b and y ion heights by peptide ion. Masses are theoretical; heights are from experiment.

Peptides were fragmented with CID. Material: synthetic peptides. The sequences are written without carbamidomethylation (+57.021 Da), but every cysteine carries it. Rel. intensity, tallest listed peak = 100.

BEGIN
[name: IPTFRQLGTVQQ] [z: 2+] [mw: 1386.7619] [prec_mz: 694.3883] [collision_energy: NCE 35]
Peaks
211.144; 3 "b_2"
275.135; 23 "y_2"
312.192; 3 "b_3"
372.214; 1 "b_6(2+)"
374.203; 13 "y_3"
428.756; 1 "b_7(2+)"
457.266; 1 "b_8(2+)"
459.260; 3 "b_4"
465.262; 2 "y_8(2+)"
475.251; 6 "y_4"
507.790; 5 "b_9(2+)"
532.273; 24 "y_5"
538.796; 3 "y_9(2+)"
557.324; 12 "b_10(2+)"
589.320; 9 "y_10(2+)"
615.361; 13 "b_5"
621.354; 100 "b_11(2+)"
637.846; 76 "y_11(2+)"
645.357; 16 "y_6"
743.420; 24 "b_6"
773.415; 7 "y_7"
856.504; 81 "b_7"
913.525; 23 "b_8"
929.516; 15 "y_8"
1014.573; 41 "b_9"
1076.585; 10 "y_9"
1113.641; 100 "b_10"
1177.632; 16 "y_10"
1241.700; 35 "b_11"
1274.685; 2 "y_11"
END

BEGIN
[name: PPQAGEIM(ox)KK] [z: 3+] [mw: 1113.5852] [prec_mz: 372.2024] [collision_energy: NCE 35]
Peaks
138.108; 1 "y_2(2+)"
147.113; 2 "y_1"
195.113; 1 "b_2"
211.625; 1 "y_3(2+)"
268.167; 22 "y_4(2+)"
275.208; 2 "y_2"
323.171; 6 "b_3"
332.689; 1 "y_5(2+)"
361.199; 1 "y_6(2+)"
394.208; 6 "b_4"
396.718; 2 "y_7(2+)"
422.243; 11 "y_3"
451.230; 10 "b_5"
460.747; 4 "y_8(2+)"
484.747; 1 "b_9(2+)"
509.273; 100 "y_9(2+)"
535.327; 7 "y_4"
580.273; 20 "b_6"
664.370; 2 "y_5"
693.357; 2 "b_7"
721.391; 2 "y_6"
792.428; 2 "y_7"
840.392; 1 "b_8"
920.487; 1 "y_8"
END

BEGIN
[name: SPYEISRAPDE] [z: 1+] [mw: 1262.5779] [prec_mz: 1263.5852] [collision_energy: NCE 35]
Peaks
360.140; 1 "y_3"
431.177; 1 "y_4"
477.198; 2 "b_4"
587.278; 1 "y_5"
590.282; 2 "b_5"
674.310; 1 "y_6"
677.314; 1 "b_6"
787.394; 7 "y_7"
833.415; 15 "b_7"
904.452; 6 "b_8"
916.437; 3 "y_8"
1001.505; 1 "b_9"
1079.500; 8 "y_9"
1116.532; 100 "b_10"
1176.553; 1 "y_10"
END

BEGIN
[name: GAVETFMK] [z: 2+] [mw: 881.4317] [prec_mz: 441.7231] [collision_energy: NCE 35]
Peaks
129.066; 3 "b_2"
147.113; 4 "y_1"
228.134; 14 "b_3"
278.153; 5 "y_2"
328.160; 1 "y_5(2+)"
357.177; 8 "b_4"
377.694; 100 "y_6(2+)"
413.212; 3 "y_7(2+)"
425.222; 7 "y_3"
458.225; 4 "b_5"
526.269; 19 "y_4"
605.293; 4 "b_6"
655.312; 64 "y_5"
736.333; 16 "b_7"
754.380; 44 "y_6"
END

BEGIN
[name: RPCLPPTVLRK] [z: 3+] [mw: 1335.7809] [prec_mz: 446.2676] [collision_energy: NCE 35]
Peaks
147.113; 2 "y_1"
152.111; 1 "y_2(2+)"
207.600; 4 "b_3(2+)"
208.653; 1 "y_3(2+)"
254.161; 7 "b_2"
258.187; 5 "y_4(2+)"
264.142; 9 "b_4(2+)"
303.214; 2 "y_2"
308.711; 1 "y_5(2+)"
312.668; 22 "b_5(2+)"
357.237; 5 "y_6(2+)"
361.194; 5 "b_6(2+)"
405.763; 73 "y_7(2+)"
411.718; 8 "b_7(2+)"
414.192; 23 "b_3"
416.298; 25 "y_3"
461.252; 2 "b_8(2+)"
462.305; 1 "y_8(2+)"
515.366; 18 "y_4"
527.276; 100 "b_4"
542.321; 2 "y_9(2+)"
590.847; 4 "y_10(2+)"
595.845; 22 "b_10(2+)"
616.414; 22 "y_5"
624.329; 8 "b_5"
713.467; 39 "y_6"
721.381; 1 "b_6"
810.520; 6 "y_7"
822.429; 3 "b_7"
921.497; 1 "b_8"
923.604; 1 "y_8"
1034.582; 1 "b_9"
END

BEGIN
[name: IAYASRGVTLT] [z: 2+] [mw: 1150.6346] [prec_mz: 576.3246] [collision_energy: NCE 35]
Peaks
185.128; 3 "b_2"
233.150; 8 "y_2"
334.197; 18 "y_3"
348.192; 5 "b_3"
360.195; 1 "b_7(2+)"
367.214; 1 "y_7(2+)"
409.730; 1 "b_8(2+)"
419.229; 5 "b_4"
433.266; 1 "y_4"
460.253; 21 "b_9(2+)"
484.264; 32 "y_9(2+)"
490.287; 3 "y_5"
506.261; 1 "b_5"
516.795; 56 "b_10(2+)"
519.783; 1 "y_10(2+)"
646.388; 4 "y_6"
662.362; 8 "b_6"
719.383; 2 "b_7"
733.420; 15 "y_7"
804.457; 12 "y_8"
818.452; 100 "b_8"
919.500; 40 "b_9"
967.521; 22 "y_9"
1032.584; 9 "b_10"
1038.558; 2 "y_10"
END